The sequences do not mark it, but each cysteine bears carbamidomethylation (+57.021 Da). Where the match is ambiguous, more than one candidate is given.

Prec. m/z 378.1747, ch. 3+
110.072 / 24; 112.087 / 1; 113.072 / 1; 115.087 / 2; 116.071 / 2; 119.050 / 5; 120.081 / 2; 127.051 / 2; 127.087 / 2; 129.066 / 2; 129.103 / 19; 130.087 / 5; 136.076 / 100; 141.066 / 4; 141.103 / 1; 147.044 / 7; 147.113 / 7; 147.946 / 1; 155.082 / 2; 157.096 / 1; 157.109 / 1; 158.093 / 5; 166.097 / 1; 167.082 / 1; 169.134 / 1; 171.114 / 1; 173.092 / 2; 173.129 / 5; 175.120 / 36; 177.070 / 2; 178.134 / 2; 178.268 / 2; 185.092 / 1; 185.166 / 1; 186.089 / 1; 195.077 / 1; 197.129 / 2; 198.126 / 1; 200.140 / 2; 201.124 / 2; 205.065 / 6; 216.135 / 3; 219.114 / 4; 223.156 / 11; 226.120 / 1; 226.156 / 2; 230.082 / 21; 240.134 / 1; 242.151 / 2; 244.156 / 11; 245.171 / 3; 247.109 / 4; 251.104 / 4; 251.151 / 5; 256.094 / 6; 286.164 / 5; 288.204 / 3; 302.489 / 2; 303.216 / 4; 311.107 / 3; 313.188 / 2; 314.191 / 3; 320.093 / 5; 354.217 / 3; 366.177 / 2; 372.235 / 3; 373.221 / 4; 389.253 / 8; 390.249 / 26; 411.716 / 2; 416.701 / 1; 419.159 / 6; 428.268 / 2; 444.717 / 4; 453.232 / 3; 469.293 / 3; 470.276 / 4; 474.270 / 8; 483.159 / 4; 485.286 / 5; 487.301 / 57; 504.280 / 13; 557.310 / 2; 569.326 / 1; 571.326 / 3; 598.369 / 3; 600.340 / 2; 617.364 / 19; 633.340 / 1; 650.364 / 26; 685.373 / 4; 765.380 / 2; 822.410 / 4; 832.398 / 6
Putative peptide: YM(ox)GDYPSKR [99%]
PTMs: oxidation on M2; Elemental formula: C49H73N13O16S; Calculated mass: 1131.5019 Da; Matched intensity: 54%; Observed mass: 1131.502 Da; Order taken from the database: Y1-M2
Marked peaks: 136.076 -> imm Y; 487.301 -> y4; 175.120 -> y1; 390.249 -> y3; 650.364 -> y5; 244.156 -> y4^2+; 205.065 -> internal M(ox)G; 419.159 -> b4-CH4SO; 320.093 -> internal M(ox)GD; 158.093 -> y1-NH3; 470.276 -> y4-NH3; 483.159 -> b4; 822.410 -> y7; 303.216 -> y2; 247.109 -> b2-CH4SO; 373.221 -> y3-NH3; 372.235 -> y3-H2O; 216.135 -> internal SK; 311.107 -> b2; 469.293 -> y4-H2O; 765.380 -> y6; 313.188 -> internal PSK; 411.716 -> y7^2+; 177.070 -> internal M(ox)G-CO; 157.096 -> internal PS-CO; 185.092 -> internal PS; 633.340 -> y5-NH3; 157.109 -> y1-H2O; 198.126 -> internal SK-H2O; 112.087 -> imm R-NH3; 167.082 -> internal PS-H2O

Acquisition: The study covers Homo sapiens and Mus musculus. Experimental condition: material: testis lysate; treatment: anti-WSB2 pull-down. The proteins were cleaved with trypsin. The instrument was Orbitrap Fusion Lumos. Where isotope peaks gave a fragment's charge, it was converted to its singly charged m/z.